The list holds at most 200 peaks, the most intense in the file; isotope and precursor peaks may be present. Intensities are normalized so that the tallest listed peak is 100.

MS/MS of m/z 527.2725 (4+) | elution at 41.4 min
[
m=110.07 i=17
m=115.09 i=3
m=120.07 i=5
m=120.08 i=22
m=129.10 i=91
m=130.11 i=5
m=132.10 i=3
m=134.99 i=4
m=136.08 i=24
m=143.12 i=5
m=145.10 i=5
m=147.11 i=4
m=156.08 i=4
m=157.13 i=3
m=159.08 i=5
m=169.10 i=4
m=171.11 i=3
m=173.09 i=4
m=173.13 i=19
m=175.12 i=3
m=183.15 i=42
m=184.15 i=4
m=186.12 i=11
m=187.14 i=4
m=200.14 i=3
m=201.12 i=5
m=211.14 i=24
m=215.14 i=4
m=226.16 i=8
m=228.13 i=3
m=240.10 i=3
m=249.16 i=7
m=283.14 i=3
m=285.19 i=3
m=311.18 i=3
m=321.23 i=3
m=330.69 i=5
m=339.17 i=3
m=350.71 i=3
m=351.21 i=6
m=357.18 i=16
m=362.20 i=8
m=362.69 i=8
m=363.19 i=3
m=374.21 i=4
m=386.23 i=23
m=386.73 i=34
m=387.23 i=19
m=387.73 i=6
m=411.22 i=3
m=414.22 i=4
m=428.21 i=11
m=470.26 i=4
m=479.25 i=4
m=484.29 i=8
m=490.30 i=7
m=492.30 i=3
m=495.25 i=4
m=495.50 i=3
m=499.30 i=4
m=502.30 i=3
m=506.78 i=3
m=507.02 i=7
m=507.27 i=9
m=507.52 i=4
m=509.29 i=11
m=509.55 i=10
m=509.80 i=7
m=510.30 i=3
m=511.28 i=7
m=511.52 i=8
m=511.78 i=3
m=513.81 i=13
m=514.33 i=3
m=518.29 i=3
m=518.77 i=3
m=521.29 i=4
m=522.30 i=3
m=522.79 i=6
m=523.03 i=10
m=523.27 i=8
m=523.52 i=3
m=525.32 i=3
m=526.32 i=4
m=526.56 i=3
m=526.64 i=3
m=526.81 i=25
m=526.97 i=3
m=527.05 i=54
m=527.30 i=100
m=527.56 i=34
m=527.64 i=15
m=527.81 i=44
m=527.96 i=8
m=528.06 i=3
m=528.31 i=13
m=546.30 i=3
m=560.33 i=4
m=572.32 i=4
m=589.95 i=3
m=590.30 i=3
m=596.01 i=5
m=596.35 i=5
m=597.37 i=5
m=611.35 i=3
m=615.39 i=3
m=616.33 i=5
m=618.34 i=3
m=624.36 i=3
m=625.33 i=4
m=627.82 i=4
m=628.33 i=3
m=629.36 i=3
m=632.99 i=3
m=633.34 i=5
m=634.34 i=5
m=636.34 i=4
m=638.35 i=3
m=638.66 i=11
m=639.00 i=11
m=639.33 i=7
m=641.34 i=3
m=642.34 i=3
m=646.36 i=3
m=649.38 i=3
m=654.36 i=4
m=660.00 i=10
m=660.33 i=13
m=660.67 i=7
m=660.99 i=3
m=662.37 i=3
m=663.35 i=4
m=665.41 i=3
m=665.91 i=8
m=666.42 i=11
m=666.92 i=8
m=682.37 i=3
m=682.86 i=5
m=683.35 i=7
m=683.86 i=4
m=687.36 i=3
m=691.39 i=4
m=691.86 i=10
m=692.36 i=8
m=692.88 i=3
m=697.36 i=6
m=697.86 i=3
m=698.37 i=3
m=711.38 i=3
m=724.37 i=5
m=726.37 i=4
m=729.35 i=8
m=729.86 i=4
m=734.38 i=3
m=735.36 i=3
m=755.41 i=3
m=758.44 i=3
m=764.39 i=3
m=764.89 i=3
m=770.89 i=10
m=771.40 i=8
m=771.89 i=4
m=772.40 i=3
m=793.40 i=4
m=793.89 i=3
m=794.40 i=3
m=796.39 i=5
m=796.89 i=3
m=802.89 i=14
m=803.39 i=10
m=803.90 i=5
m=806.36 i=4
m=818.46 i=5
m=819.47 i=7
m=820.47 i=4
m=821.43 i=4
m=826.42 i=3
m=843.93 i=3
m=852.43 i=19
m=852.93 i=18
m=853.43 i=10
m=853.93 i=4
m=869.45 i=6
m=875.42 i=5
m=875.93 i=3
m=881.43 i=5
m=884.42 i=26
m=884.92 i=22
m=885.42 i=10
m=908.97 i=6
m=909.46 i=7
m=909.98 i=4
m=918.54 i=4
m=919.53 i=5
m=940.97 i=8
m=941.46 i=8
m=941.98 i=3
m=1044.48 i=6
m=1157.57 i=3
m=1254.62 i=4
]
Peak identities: 120.07 y1; 120.08 immonium F; 136.08 immonium Y; 159.08 y2-H2O; 173.09 y4-NH3(2+); 226.16 b2; 321.23 b3-H2O; 330.69 y7-CH4SO(2+); 362.20 y4; 362.69 y7(2+); 363.19 y7(2+) iso1; 374.21 internal-PLY; 484.29 b4-H2O; 490.30 y5; 495.25 y17(4+); 495.50 y17(4+) iso1; 502.30 b4; 511.28 prec-CH4SO(4+); 511.52 prec-CH4SO(4+) iso1; 511.78 prec-CH4SO(4+) iso2; 589.95 y15(3+); 649.38 b5; 660.00 y17(3+); 660.33 y17(3+) iso1; 660.67 y17(3+) iso2; 682.86 b11-H2O(2+); 683.35 b11-NH3(2+); 691.86 b11(2+); 692.36 b11(2+) iso1; 697.36 y13-CH4SO(2+); 697.86 y13-CH4SO(2+) iso1; 724.37 y7; 726.37 b12-H2O(2+); 729.35 y13(2+); 729.86 y13(2+) iso1; 770.89 y14-CH4SO(2+); 771.40 y14-CH4SO(2+) iso1; 771.89 y14-CH4SO(2+) iso2; 793.89 y14-H2O(2+); 794.40 y14-H2O(2+) iso1; 802.89 y14(2+); 803.39 y14(2+) iso1; 803.90 y14(2+) iso2; 852.43 y15-CH4SO(2+); 852.93 y15-CH4SO(2+) iso1; 853.43 y15-CH4SO(2+) iso2; 853.93 y15-CH4SO(2+) iso3; 875.42 y15-H2O(2+); 875.93 y15-H2O(2+) iso1; 884.42 y15(2+); 884.92 y15(2+) iso1; 885.42 y15(2+) iso2; 908.97 y16-CH4SO(2+); 909.46 y16-CH4SO(2+) iso1; 940.97 y16(2+); 941.46 y16(2+) iso1; 1254.62 y11-NH3
Ranked matches:
  KPLYFADRLYDSM(+15.99)KGKGT 0.99
Mods: oxidation on M13 | Share of listed intensity explained: 28% | Bonds covered: 9 of 17 | Source protein: Annexin A2 (ANXA2, P07355) | Location: 266-283 | Taxon: Homo sapiens

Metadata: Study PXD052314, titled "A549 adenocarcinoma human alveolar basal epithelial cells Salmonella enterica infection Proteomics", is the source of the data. Organisms in this study: Escherichia coli and Homo sapiens. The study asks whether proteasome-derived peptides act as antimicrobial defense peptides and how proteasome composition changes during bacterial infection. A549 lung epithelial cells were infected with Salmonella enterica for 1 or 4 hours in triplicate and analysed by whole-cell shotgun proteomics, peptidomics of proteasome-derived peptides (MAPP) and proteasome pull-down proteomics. Conditions of this sample: strain: A549; material: cells. The peptides under study were measured in the absence of a protease digestion step. The spectra come from Orbitrap Exploris 480, and fragmentation was by HCD.